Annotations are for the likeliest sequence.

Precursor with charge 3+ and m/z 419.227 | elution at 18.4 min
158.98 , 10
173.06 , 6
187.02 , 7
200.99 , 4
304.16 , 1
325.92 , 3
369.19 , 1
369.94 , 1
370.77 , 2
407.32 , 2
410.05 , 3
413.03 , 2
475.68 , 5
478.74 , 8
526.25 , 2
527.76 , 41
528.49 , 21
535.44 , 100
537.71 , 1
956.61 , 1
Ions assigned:
370.77	y6^2
956.61	y8 +TD
478.74	y8^2
535.44	y9^2 +I
187.02	b2 +SV
158.98	a2
Top candidate: SVITDTQNHIK
Confidence: 80%
Other contenders: other (confidence 20%)
Measured neutral mass: 1254.659 Da

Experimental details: Species in the dataset: Acetobacterium wieringae and Anaerotignum neopropionicum DSM 3847. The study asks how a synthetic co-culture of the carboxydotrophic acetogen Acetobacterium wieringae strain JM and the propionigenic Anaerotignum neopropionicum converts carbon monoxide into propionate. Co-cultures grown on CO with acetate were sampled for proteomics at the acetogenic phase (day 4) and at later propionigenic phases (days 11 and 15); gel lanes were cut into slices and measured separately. Experimental condition: strain: Acetobacterium wieringae strain JM + Anaerotignum neopropionicum DSM 3847; material: cell pellet; treatment: carbon monoxide with 20 mM acetate; medium: basal medium with 1 mM formate, 0.1 g/L yeast extract, 20 mM acetate, CO/N2/CO2 (50:30:20) headspace; time: day 15; extract: SDS lysate, in-gel trypsin digest; fraction: gel slice 1. The proteins underwent trypsin digestion. Spectra were acquired by CID fragmentation; the instrument was LTQ Orbitrap. Fragment masses are of low resolution, good to about 0.5 m/z.